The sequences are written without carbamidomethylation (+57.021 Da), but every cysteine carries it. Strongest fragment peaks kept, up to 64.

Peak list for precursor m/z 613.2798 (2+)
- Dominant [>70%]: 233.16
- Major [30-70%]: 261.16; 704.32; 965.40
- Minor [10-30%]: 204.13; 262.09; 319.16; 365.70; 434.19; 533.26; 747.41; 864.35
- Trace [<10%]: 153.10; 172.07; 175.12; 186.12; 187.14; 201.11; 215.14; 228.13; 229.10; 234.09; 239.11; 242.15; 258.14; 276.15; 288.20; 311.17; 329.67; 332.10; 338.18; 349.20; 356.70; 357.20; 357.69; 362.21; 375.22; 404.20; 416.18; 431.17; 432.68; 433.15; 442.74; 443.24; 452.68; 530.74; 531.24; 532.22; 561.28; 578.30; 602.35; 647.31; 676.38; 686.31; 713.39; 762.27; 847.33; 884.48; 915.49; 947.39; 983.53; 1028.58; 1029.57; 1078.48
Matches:
1. FLTCGNVDDGK | firm, 99%
Modifications: only the fixed ones
Chemical formula: C51H80N14O19S
Calculated monoisotopic mass: 1224.5445 Da
Mass error: +0.5 ppm
Matched intensity: 67%
Bonds covered: 8 of 10
Protein's organism: Pseudomonas aeruginosa
Order taken from the database: G5-N6, G10-K11
What each peak is:
- y2, 204.13
- y3, 319.16
- y4, 434.19
- y5, 533.26
- y7, 704.32
- y8, 864.35
- y8++, 432.68
- y9, 965.40
- y10, 1078.48
- b2, 261.16
- b3, 362.21
- y2-H2O, 186.12
- y4-H2O, 416.18
- y7-H2O, 686.31
- y8-NH3, 847.33
- y9-H2O, 947.39
- y10-H2O++, 530.74
- a2, 233.16
- GN internal, 172.07
- LT-CO internal, 187.14
- LT internal, 215.14
- TC-CO internal, 234.09
- TC internal, 262.09
- CGN internal, 332.10
- CGNV internal, 431.17
- TCGN internal, 433.15
- y10-H2O++ iso1, 531.24
Looks chimeric with: HTKPNPMLGQQGGIVEK (3+), giving b2 239.11, y2 276.15, y3 375.22, b5 578.30, y6 602.35, y9 915.49, y10 1028.58

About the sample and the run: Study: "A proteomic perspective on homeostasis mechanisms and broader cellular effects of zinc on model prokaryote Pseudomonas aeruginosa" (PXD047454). Sample species: Pseudomonas aeruginosa PAO1. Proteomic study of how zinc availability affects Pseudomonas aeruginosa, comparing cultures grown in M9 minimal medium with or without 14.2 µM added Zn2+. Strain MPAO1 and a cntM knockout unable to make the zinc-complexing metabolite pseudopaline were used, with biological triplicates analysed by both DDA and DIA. Cell pellets lysed in HEPES/SDS, benzonase, DTT/iodoacetamide, magnetic bead (SP3-like) clean-up, trypsin digestion; C18 nanoLC 240-min gradient on Q Exactive, DDA top10 and DIA 24 m/z windows. Cleaved with trypsin. Measurements were performed with Q Exactive as the instrument.